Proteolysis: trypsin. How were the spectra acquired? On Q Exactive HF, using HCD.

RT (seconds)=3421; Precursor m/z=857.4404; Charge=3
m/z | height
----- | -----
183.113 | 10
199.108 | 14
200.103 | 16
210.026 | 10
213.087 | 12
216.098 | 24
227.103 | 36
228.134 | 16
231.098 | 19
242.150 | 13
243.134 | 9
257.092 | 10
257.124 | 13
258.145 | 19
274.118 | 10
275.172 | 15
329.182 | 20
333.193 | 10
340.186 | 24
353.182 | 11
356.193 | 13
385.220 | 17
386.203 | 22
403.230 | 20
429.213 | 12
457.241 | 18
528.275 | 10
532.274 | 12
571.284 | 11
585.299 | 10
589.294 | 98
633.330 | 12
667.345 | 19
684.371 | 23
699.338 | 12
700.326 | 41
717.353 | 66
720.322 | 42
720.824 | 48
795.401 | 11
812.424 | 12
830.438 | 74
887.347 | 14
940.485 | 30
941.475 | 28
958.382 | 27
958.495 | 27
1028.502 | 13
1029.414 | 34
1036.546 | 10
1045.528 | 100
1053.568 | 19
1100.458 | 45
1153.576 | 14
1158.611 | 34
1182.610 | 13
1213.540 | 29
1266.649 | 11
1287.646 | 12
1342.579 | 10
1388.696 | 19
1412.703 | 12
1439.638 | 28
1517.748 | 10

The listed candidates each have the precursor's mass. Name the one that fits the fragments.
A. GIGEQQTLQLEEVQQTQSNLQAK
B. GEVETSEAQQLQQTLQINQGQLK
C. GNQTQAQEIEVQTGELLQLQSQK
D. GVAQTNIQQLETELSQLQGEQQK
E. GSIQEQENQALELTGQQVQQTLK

(D)
Matched ions (b and y): 1 for A, 0 for B, 1 for C, 22 for D and 2 for E.

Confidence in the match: high, 99%
Peak annotations:
- int AQ, 200.103
- int ET-H2O, 213.087
- int TN, 216.098
- b3, 228.134
- int ET, 231.098
- int IQ, 242.150
- int LE, 243.134
- int QQ, 257.124
- y2-NH3, 258.145
- y2, 275.172
- int TNI, 329.182
- b4, 356.193
- y3-H2O, 385.220
- y3-NH3, 386.203
- y3, 403.230
- b5, 457.241
- y4, 532.274
- b6, 571.284
- y5, 589.294
- b7-NH3, 667.345
- b7, 684.371
- y6-H2O, 699.338
- y6-NH3, 700.326
- y6, 717.353
- b8-NH3, 795.401
- b8, 812.424
- y7, 830.438
- b9, 940.485
- y8-NH3, 941.475
- y8, 958.495
- y9-NH3, 1028.502
- b10-NH3, 1036.546
- y9, 1045.528
- b10, 1053.568
- y10, 1158.611
- b11, 1182.610
- y11, 1287.646
- y12, 1388.696
- b13, 1412.703
- y13, 1517.748